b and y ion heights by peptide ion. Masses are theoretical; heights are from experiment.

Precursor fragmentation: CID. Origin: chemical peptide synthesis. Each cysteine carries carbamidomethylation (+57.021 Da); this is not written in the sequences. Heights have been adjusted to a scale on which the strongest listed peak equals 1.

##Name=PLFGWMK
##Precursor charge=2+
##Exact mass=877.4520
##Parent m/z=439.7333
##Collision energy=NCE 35
(147.1128;0.02) y1
(211.1441;0.20) b2
(261.1307;0.01) y4(2+)
(278.1533;0.01) y2
(334.6649;0.01) y5(2+)
(358.2125;0.04) b3
(391.2069;0.01) y6(2+)
(415.2340;0.01) b4
(464.2326;0.01) y3
(521.2541;0.11) y4
(601.3133;0.02) b5
(668.3225;1.00) y5
(732.3538;0.04) b6
(781.4066;0.15) y6

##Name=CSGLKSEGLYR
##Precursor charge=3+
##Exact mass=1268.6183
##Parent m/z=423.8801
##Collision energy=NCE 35
(175.1190;0.02) y1
(226.1368;0.01) y3(2+)
(248.0699;0.03) b2
(254.6475;0.01) y4(2+)
(273.6389;0.01) b5(2+)
(305.0914;0.02) b3
(317.1549;0.01) b6(2+)
(319.1689;0.01) y5(2+)
(338.1823;0.11) y2
(362.6848;0.01) y6(2+)
(381.6762;0.04) b7(2+)
(410.1869;0.01) b8(2+)
(418.1755;1.00) b4
(426.7323;0.01) y7(2+)
(451.2664;0.01) y3
(483.2744;0.03) y8(2+)
(508.2878;0.10) y4
(511.7851;0.32) y9(2+)
(546.2704;0.03) b5
(548.2606;0.01) b10(2+)
(555.3011;0.12) y10(2+)
(633.3025;0.01) b6
(637.3304;0.02) y5
(724.3624;0.02) y6
(762.3451;0.01) b7
(819.3665;0.01) b8
(852.4574;0.01) y7
(932.4506;0.01) b9

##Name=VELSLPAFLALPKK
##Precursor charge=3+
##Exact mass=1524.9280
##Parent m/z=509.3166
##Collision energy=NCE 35
(147.1128;0.01) y1
(186.6339;0.01) y3(2+)
(229.1183;0.16) b2
(243.1759;0.01) y4(2+)
(275.2078;0.01) y2
(278.6945;0.01) y5(2+)
(335.2365;0.01) y6(2+)
(342.2024;0.03) b3
(372.2605;0.01) y3
(429.2344;0.02) b4
(444.2893;0.01) y8(2+)
(492.8157;0.07) y9(2+)
(542.3184;0.01) b5
(549.3577;0.05) y10(2+)
(556.3817;0.01) y5
(592.8737;0.26) y11(2+)
(639.3712;0.01) b6
(649.4158;1.00) y12(2+)
(669.4658;0.01) y6
(690.4185;0.01) b13(2+)
(710.4083;0.01) b7
(713.9371;0.10) y13(2+)
(816.5342;0.01) y7
(857.4767;0.01) b8
(887.5713;0.01) y8
(970.5608;0.01) b9
(984.6241;0.02) y9
(1041.5979;0.01) b10
(1097.7081;0.01) y10
(1154.6820;0.01) b11
(1251.7347;0.01) b12

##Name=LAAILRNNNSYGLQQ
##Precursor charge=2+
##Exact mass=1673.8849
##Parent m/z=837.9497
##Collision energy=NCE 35
(256.1656;0.04) b3
(275.1350;0.10) y2
(369.2496;0.08) b4
(388.2191;0.04) y3
(445.2405;0.17) y4
(482.3337;0.08) b5
(534.3015;0.02) b10(2+)
(597.2865;0.01) y10(2+)
(608.3038;0.32) y5
(615.8331;0.03) b11(2+)
(638.4348;0.36) b6
(644.3439;0.12) b12(2+)
(653.8286;0.05) y11(2+)
(695.3359;0.20) y6
(700.8859;0.20) b13(2+)
(710.3706;0.14) y12(2+)
(745.8892;0.15) y13(2+)
(752.4777;0.15) b7
(764.9152;1.00) b14(2+)
(781.4077;0.03) y14(2+)
(809.3788;0.18) y7
(866.5207;0.23) b8
(923.4218;0.09) y8
(980.5636;0.35) b9
(1037.4647;0.25) y9
(1067.5956;0.53) b10
(1193.5658;0.32) y10
(1230.6589;0.94) b11
(1287.6804;0.16) b12
(1306.6498;0.19) y11
(1400.7645;0.67) b13
(1419.7339;0.02) y12
(1490.7710;0.01) y13
(1528.8230;0.11) b14

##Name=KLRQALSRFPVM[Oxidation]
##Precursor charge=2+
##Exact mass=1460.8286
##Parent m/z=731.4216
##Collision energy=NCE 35
(242.1863;0.02) b2
(265.1216;0.02) y2
(362.1744;0.10) y3
(398.2874;0.23) b3
(399.2532;0.04) b7(2+)
(433.2336;0.02) y7(2+)
(468.7522;0.07) y8(2+)
(477.3038;0.23) b8(2+)
(509.2428;0.14) y4
(526.3460;0.07) b4
(550.8380;0.33) b9(2+)
(597.3831;0.08) b5
(599.3644;0.15) b10(2+)
(648.8986;1.00) b11(2+)
(665.3439;0.13) y5
(667.3741;0.48) y11(2+)
(710.4672;0.39) b6
(752.3760;0.08) y6
(797.4992;0.04) b7
(865.4600;0.07) y7
(936.4971;0.20) y8
(953.6003;0.14) b8
(1064.5558;0.23) y9
(1100.6687;0.02) b9
(1197.7214;0.01) b10
(1220.6569;0.02) y10
(1296.7899;0.05) b11
(1333.7408;0.03) y11

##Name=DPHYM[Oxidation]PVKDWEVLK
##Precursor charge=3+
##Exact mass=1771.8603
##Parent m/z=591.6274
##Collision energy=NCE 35
(175.5766;0.01) b3(2+)
(180.1363;0.01) y3(2+)
(213.0870;0.05) b2
(257.1082;0.01) b4(2+)
(260.1969;0.06) y2
(350.1459;0.19) b3
(359.2653;0.10) y3
(379.1523;0.02) b6(2+)
(395.2107;0.02) y6(2+)
(459.2582;0.12) y7(2+)
(488.3079;0.03) y4
(492.7340;0.09) b8(2+)
(513.2092;0.04) b4
(550.2475;0.07) b9(2+)
(557.3188;0.17) y9(2+)
(630.8365;0.06) y10(2+)
(643.2872;0.04) b10(2+)
(660.2446;0.08) b5
(674.3872;0.15) y5
(707.8085;0.10) b11(2+)
(712.3682;1.00) y11(2+)
(757.2974;0.15) b6
(757.3427;0.15) b12(2+)
(780.8976;0.77) y12(2+)
(789.4141;0.18) y6
(813.8847;0.05) b13(2+)
(829.4240;0.02) y13(2+)
(856.3658;0.05) b7
(917.5091;0.12) y7
(984.4608;0.04) b8
(1016.5775;0.01) y8
(1099.4877;0.01) b9
(1113.6302;0.03) y9
(1260.6656;0.01) y10
(1414.6096;0.01) b11

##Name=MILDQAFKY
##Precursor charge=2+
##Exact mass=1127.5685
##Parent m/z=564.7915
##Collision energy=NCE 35
(182.0812;0.13) y1
(245.1318;0.30) b2
(310.1761;0.28) y2
(328.6738;0.01) y5(2+)
(358.2159;0.08) b3
(386.1872;0.01) y6(2+)
(442.7292;0.05) y7(2+)
(457.2445;0.12) y3
(473.2428;0.08) b4
(474.2546;0.10) b8(2+)
(499.2713;0.01) y8(2+)
(528.2817;0.09) y4
(601.3014;0.05) b5
(656.3402;0.09) y5
(672.3385;0.12) b6
(771.3672;0.29) y6
(819.4069;0.52) b7
(884.4512;1.00) y7
(947.5019;0.41) b8
(997.5353;0.08) y8

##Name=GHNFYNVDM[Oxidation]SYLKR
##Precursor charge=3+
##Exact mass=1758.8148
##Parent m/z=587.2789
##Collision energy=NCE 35
(175.1190;0.04) y1
(195.0876;0.12) b2
(290.1843;0.01) y4(2+)
(303.2139;0.02) y2
(309.1306;0.03) b3
(310.1348;0.01) b5(2+)
(333.7003;0.01) y5(2+)
(367.1562;0.03) b6(2+)
(407.2180;0.17) y6(2+)
(416.2980;0.06) y3
(456.1990;0.08) b4
(464.7315;0.05) y7(2+)
(474.2039;0.05) b8(2+)
(514.2657;0.09) y8(2+)
(547.7216;0.04) b9(2+)
(571.2872;0.11) y9(2+)
(579.3613;0.09) y4
(591.2377;0.01) b10(2+)
(619.2623;0.03) b5
(652.8188;0.18) y10(2+)
(666.3933;0.08) y5
(726.3530;0.30) y11(2+)
(729.3113;0.01) b12(2+)
(733.3052;0.08) b6
(783.3745;1.00) y12(2+)
(793.3588;0.01) b13(2+)
(813.4287;0.06) y6
(832.3737;0.03) b7
(928.4557;0.08) y7
(947.4006;0.06) b8
(1027.5240;0.02) y8
(1094.4360;0.01) b9
(1141.5670;0.01) y9
(1304.6304;0.01) y10
(1344.5314;0.01) b11
(1457.6155;0.01) b12